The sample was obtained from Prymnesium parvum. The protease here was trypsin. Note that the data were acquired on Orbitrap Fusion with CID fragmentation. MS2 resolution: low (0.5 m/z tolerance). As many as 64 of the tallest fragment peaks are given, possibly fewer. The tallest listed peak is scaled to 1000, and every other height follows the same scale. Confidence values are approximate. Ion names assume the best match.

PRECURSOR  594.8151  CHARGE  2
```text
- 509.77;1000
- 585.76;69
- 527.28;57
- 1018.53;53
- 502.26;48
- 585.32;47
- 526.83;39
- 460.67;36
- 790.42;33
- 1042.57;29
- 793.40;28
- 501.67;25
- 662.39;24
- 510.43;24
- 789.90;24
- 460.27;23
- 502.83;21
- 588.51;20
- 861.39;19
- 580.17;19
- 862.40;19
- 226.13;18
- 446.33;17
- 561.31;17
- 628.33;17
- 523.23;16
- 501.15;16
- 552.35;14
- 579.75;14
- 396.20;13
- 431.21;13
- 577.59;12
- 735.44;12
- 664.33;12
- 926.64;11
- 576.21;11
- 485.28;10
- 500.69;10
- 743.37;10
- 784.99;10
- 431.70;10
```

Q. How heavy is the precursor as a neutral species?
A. 1187.616 Da; that is (m/z − 1.00728) times 2.

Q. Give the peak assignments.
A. y4 446.33, y6 +TD 662.39, y7 +M 793.40, y9 +PQ 1018.53, y9 2+ 509.77, b5 527.28, b6 +T 628.33, b7 +D 743.37, b10 +SLV 1042.57, prec-H2O 2+ 585.76

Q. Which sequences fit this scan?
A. GLPQMTDSLVK
Confidence in the match: 99%

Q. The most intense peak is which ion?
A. What appears at m/z 509.77 is y9 2+, namely the last 9 residues (PQMTDSLVK), charge 2+.

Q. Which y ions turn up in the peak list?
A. y4, y6, y7 and y9.

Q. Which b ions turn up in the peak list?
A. b5, b6, b7 and b10.

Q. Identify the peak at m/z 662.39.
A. At m/z 662.39 the ion is y6, which denotes the last 6 residues (TDSLVK), charge 1+.